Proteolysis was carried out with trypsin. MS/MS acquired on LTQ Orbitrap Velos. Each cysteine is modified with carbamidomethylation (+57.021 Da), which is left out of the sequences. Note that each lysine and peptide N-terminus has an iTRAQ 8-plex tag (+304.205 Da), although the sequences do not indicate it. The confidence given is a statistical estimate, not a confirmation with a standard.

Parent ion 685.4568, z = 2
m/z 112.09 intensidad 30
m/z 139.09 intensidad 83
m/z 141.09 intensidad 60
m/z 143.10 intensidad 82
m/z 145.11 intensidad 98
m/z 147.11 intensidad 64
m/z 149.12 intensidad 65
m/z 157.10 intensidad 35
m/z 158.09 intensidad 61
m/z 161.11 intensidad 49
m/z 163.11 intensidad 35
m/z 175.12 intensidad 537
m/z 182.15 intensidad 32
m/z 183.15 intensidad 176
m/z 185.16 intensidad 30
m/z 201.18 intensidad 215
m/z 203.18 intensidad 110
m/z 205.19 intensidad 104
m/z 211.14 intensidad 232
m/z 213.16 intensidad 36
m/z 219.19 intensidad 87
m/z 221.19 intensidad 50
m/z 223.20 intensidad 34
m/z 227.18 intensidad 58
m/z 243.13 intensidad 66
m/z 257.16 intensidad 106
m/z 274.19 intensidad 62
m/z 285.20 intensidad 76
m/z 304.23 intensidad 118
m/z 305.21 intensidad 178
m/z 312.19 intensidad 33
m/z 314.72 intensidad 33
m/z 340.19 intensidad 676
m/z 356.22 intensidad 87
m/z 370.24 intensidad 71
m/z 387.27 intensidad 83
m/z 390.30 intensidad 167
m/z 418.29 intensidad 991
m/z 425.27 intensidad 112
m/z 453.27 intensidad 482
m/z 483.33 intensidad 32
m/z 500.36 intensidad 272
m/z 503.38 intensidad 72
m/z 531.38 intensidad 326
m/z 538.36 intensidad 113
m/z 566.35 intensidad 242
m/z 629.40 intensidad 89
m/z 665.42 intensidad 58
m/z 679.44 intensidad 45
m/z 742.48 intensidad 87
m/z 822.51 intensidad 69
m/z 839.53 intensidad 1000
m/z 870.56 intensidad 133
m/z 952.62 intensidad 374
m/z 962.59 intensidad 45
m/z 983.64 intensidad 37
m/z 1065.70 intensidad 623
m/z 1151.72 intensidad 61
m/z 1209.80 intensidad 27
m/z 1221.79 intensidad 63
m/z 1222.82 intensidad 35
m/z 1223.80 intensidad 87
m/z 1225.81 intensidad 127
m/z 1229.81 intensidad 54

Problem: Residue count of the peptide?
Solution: A total of 9 residues.

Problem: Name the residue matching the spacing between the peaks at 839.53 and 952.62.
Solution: Here the gap is 113.09, a match for leucine or isoleucine (L/I) with its residue mass of 113.08.

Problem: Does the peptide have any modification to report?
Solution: None.

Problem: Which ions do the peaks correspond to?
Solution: 112.09 -> Imm-R-NH3, 158.09 -> y1-NH3, 175.12 -> y1, 183.15 -> internal IP-CO, 185.16 -> internal LV-CO, 211.14 -> internal IP, 213.16 -> internal LV, 227.18 -> internal IL, 243.13 -> internal LE, 257.16 -> y2-NH3, 274.19 -> y2, 340.19 -> internal PLE, 356.22 -> internal LEI, 370.24 -> y3-NH3, 387.27 -> y3, 390.30 -> a1, 418.29 -> b1, 453.27 -> internal IPLE, 483.33 -> y4-NH3, 500.36 -> y4, 503.38 -> a2, 531.38 -> b2, 566.35 -> internal PLEIL, 629.40 -> y5, 665.42 -> internal PLEILV, 742.48 -> y6, 822.51 -> y7-NH3, 839.53 -> y7, 870.56 -> b5, 952.62 -> y8, 983.64 -> b6

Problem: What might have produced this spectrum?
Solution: LIPLEILVR
Conf.: 99%

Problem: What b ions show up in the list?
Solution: b1, b2, b5 and b6.

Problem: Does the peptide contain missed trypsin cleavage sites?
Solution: No.